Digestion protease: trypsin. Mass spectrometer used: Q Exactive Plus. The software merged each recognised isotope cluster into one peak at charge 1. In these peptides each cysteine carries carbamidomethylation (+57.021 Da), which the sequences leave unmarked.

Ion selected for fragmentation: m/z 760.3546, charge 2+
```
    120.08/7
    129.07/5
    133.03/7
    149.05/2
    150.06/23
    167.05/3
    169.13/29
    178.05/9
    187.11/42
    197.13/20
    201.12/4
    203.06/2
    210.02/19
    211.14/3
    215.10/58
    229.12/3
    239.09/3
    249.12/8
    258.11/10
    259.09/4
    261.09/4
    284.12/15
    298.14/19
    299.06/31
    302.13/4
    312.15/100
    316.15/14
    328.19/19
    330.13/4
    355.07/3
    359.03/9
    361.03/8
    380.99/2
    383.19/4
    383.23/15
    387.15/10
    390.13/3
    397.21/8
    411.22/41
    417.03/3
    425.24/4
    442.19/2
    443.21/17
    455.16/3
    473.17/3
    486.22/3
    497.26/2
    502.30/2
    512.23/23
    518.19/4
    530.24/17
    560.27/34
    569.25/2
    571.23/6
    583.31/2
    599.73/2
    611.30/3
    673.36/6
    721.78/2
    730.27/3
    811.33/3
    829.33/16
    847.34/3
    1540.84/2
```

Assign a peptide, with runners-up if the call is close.
GAEEMETVIPVDVM
Conf.: almost certain, 99%

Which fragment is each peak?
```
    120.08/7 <unassigned>
    129.07/5 <b2>
    133.03/7 <unassigned>
    149.05/2 <unassigned>
    150.06/23 <y1>
    167.05/3 <unassigned>
    169.13/29 <unassigned>
    178.05/9 <unassigned>
    187.11/42 <unassigned>
    197.13/20 <unassigned>
    201.12/4 <unassigned>
    203.06/2 <unassigned>
    210.02/19 <unassigned>
    211.14/3 <unassigned>
    215.10/58 <unassigned>
    229.12/3 <unassigned>
    239.09/3 <unassigned>
    249.12/8 <y2>
    258.11/10 <b3>
    259.09/4 <unassigned>
    261.09/4 <unassigned>
    284.12/15 <unassigned>
    298.14/19 <unassigned>
    299.06/31 <unassigned>
    302.13/4 <unassigned>
    312.15/100 <unassigned>
    316.15/14 <unassigned>
    328.19/19 <unassigned>
    330.13/4 <unassigned>
    355.07/3 <unassigned>
    359.03/9 <unassigned>
    361.03/8 <unassigned>
    380.99/2 <unassigned>
    383.19/4 <unassigned>
    383.23/15 <unassigned>
    387.15/10 <b4>
    390.13/3 <unassigned>
    397.21/8 <unassigned>
    411.22/41 <unassigned>
    417.03/3 <unassigned>
    425.24/4 <unassigned>
    442.19/2 <unassigned>
    443.21/17 <unassigned>
    455.16/3 <unassigned>
    473.17/3 <unassigned>
    486.22/3 <unassigned>
    497.26/2 <unassigned>
    502.30/2 <unassigned>
    512.23/23 <unassigned>
    518.19/4 <b5>
    530.24/17 <unassigned>
    560.27/34 <y5>
    569.25/2 <unassigned>
    571.23/6 <unassigned>
    583.31/2 <unassigned>
    599.73/2 <unassigned>
    611.30/3 <unassigned>
    673.36/6 <y6>
    721.78/2 <unassigned>
    730.27/3 <b7-H2O>
    811.33/3 <unassigned>
    829.33/16 <b8-H2O>
    847.34/3 <b8>
    1540.84/2 <unassigned>
```

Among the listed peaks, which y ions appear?
y1, y2, y5 and y6.